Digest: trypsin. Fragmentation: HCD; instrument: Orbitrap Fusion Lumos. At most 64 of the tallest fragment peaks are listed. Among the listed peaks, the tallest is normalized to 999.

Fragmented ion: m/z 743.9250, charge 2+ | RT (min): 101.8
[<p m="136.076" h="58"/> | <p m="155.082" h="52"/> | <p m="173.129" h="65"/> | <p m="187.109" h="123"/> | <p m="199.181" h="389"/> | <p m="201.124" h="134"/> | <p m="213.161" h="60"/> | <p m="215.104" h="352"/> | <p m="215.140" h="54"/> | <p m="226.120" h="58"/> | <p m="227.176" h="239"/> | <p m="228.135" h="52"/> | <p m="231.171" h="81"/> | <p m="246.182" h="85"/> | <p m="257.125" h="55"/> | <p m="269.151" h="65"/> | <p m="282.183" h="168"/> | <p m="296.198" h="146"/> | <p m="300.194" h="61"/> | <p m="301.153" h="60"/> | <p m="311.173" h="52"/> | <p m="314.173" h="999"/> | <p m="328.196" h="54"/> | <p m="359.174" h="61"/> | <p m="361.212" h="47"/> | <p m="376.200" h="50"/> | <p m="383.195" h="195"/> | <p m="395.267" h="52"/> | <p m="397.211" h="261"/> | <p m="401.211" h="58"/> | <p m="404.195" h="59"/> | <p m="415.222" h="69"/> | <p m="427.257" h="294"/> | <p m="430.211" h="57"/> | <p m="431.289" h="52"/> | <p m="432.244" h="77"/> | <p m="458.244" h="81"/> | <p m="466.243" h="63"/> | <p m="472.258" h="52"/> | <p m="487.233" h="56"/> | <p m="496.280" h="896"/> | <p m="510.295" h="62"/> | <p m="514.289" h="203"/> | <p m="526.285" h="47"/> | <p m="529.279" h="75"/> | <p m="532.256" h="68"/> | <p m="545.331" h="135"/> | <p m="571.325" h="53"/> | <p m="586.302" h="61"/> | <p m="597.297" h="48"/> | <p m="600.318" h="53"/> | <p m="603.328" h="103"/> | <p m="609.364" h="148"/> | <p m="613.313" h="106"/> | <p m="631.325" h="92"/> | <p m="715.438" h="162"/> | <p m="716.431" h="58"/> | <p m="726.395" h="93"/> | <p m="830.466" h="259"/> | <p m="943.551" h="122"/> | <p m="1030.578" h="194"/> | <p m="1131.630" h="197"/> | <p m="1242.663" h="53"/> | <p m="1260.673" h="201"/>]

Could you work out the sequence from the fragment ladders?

A precursor at m/z 743.9250 with charge 2+ means a neutral mass of 1485.835 Da.

The y series is read from the C-terminus and starts from water plus a proton (19.018):
y2 246.182: +227.164 = tentatively K + V, order unknown
y3 361.212: +115.030 = D
y4 432.244: +71.032 = A
y5 545.331: +113.087 = L/I
y7 715.438: +170.107 = tentatively A + V, or G + L/I, order unknown
y8 830.466: +115.028 = D
y9 943.551: +113.085 = L/I
y10 1030.578: +87.027 = S
y11 1131.630: +101.052 = T
y12 1260.673: +129.043 = E
Remainder from the last y ion to MH+: 226.17 = perhaps L/I + L/I

The steps fix [226.17]ETSLD[170.107]LAD[227.164], where a mass stands for residues that they leave open. Mass does not tell L from I, so L stands for either.

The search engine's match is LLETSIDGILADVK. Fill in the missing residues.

LL weighs 226.168, for the gap of 226.17.
GI weighs 170.106, for the gap of 170.107.
VK weighs 227.163, for the gap of 227.164.
The peptide's calculated mass is 1485.829 Da.

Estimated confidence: 0.99
Marked peaks: y(2) +VK = 246.182, y(3) +D = 361.212, y(4) +A = 432.244, y(5) +L = 545.331, y(7) +GI = 715.438, y(8) +D = 830.466, y(9) +I = 943.551, y(10) +S = 1030.578, y(11) +T = 1131.630, y(12) +E = 1260.673, b(2) +LL = 227.176, y(4)-17 = 415.222, y(12)-18 = 1242.663, b(5)-18 = 526.285, a(2) = 199.181